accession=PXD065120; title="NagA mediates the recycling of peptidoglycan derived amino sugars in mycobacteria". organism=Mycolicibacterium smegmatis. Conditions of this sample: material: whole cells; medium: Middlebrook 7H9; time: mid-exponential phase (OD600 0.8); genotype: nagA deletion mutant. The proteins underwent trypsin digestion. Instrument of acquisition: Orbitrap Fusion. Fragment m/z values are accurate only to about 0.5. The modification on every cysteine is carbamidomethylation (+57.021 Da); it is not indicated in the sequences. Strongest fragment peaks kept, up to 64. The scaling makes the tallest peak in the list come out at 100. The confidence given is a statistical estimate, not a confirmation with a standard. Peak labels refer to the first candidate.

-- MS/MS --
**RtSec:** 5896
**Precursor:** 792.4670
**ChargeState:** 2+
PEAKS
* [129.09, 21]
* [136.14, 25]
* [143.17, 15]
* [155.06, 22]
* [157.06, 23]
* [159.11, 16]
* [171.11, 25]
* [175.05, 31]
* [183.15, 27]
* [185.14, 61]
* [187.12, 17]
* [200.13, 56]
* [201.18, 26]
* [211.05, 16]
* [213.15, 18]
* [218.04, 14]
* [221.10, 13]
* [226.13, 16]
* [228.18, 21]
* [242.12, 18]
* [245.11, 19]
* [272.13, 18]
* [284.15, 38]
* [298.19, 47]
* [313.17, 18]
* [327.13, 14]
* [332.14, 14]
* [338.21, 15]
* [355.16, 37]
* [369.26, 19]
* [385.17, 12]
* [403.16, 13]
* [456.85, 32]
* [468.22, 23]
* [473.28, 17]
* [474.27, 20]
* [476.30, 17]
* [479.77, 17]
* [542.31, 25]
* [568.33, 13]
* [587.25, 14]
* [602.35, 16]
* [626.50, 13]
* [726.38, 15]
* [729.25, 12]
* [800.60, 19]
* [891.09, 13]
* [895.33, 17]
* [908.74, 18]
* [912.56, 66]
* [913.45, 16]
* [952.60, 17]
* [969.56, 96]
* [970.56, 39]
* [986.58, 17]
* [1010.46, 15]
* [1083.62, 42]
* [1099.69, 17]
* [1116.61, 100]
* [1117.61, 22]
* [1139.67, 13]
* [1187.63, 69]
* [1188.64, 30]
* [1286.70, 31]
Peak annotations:
175.05: y1
473.28: y5
912.56: y9
456.85: y9^2+
969.56: y10
1116.61: y11
1187.63: y12
1286.70: y13
185.14: b2
298.19: b3
468.22: b5
272.13: y3-NH3
385.17: y4-NH3
568.33: y6-H2O
369.26: a4
157.06: y1-H2O or a2
913.45: y9 13C
970.56: y10 13C
1117.61: y11 13C
1188.64: y12 13C
Best candidate: LAIVAFGPQTLALGGR, 0.99
Modified residues: none; Calculated mass: 1582.9195 Da; Precursor error: -0.0 ppm; Matched intensity: 47%; Cleavages seen: 8 of 15; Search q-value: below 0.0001